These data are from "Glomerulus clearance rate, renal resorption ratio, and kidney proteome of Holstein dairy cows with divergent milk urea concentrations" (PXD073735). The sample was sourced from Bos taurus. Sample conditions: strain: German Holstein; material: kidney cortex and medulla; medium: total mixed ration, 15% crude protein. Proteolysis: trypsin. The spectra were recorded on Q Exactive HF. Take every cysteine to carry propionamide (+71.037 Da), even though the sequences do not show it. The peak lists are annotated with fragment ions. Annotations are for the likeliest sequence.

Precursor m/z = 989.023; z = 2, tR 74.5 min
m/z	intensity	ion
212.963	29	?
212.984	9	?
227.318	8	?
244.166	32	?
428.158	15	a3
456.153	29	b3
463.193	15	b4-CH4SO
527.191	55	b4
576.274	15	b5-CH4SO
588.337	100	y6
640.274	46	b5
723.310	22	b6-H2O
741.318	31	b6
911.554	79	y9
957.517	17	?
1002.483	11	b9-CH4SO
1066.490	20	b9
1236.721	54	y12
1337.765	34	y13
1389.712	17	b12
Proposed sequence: (ac)-M(ox)EHAITPLDPLLPSGSLK 90%
Chemical formula: C88H145N21O28S; Cleavages seen: 6 of 17; Organism: Bos taurus; Observed mass: 1976.031 Da